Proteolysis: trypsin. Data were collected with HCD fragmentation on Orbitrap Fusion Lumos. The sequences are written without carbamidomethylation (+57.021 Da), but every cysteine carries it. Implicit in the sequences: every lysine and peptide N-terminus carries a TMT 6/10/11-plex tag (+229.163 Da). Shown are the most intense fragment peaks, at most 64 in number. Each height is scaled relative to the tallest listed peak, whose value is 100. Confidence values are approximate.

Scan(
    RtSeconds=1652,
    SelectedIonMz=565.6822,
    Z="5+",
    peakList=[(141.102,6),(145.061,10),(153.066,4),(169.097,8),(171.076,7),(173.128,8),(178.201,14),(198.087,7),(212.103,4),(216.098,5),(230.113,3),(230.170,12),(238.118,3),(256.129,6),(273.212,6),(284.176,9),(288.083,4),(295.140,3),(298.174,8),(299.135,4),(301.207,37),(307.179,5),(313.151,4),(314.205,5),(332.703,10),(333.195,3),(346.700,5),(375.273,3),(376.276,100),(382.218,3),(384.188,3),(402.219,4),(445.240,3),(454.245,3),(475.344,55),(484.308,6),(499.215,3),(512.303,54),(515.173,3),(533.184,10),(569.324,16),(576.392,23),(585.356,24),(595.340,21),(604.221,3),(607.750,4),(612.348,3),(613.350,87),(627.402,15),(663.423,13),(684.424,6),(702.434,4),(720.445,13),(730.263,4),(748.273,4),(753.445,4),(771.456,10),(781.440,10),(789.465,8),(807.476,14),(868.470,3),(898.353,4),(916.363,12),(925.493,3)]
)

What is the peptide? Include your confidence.
- APNTPASGANGDGSM[Oxidation]SQTQSGSTVK, very strong

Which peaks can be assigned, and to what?
376.276 y1
475.344 y2
576.392 y3
663.423 y4
720.445 y5
807.476 y6
301.207 b1
512.303 b3
613.350 b4
781.440 b6
868.470 b7
925.493 b8
702.434 y5-H2O
789.465 y6-H2O
595.340 b4-H2O
273.212 a1
484.308 a3
585.356 a4
753.445 a6
141.102 internal PA-CO
145.061 internal SG
169.097 internal PA
198.087 internal NT-H2O
212.103 internal PN
216.098 internal NT
230.113 internal QT
238.118 internal PAS-H2O
256.129 internal PAS
295.140 internal PNT-H2O
313.151 internal PNT
384.188 internal NTPA
230.170 whole tag